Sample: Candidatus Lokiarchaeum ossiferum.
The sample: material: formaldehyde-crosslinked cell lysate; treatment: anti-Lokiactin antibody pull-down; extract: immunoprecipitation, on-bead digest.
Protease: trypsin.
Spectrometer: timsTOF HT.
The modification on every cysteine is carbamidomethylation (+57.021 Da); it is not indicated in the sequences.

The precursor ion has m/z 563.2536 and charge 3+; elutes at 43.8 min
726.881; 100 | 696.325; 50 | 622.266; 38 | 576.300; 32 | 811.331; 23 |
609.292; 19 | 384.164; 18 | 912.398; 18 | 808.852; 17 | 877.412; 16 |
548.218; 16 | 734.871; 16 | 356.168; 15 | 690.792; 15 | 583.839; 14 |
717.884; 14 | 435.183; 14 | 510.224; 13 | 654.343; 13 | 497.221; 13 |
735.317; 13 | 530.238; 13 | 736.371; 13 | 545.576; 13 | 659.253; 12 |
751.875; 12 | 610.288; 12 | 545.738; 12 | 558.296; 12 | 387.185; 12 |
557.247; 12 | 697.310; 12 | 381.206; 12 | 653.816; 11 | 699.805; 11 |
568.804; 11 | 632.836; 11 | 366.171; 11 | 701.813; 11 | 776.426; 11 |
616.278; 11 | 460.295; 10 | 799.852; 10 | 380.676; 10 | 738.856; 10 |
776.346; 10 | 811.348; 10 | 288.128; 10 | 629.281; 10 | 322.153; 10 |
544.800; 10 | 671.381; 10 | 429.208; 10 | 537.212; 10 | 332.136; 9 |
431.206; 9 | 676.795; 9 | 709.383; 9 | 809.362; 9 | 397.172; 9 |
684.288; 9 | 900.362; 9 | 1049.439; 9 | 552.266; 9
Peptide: AFAHW[+15.9949]FTDSGFEEK (0.60) or AFAH[+15.9949]WFTDSGFEEK (0.15)
Same sequence; the site is what is uncertain.
Neutral mass: 1686.739 Da
Assignments (first sequence): 552.266 = y4 | 609.292 = y5 +G | 696.325 = y6 +S | 811.348 = y7 +D | 912.398 = y8 +T | 530.238 = y9^2+ +F | 699.805 = y11^2+ +HW[+15.9949] | 735.317 = y12^2+ +A | 808.852 = y13^2+ +F | 629.281 = b5 | 776.346 = b6 +F | 877.412 = b7 +T | 387.185 = y3-H2O | 397.172 = y7-H2O^2+ | 622.266 = y10-H2O^2+ | 690.792 = y11-H2O^2+ | 799.852 = y13-H2O^2+ | 557.247 = precursor-H2O^3+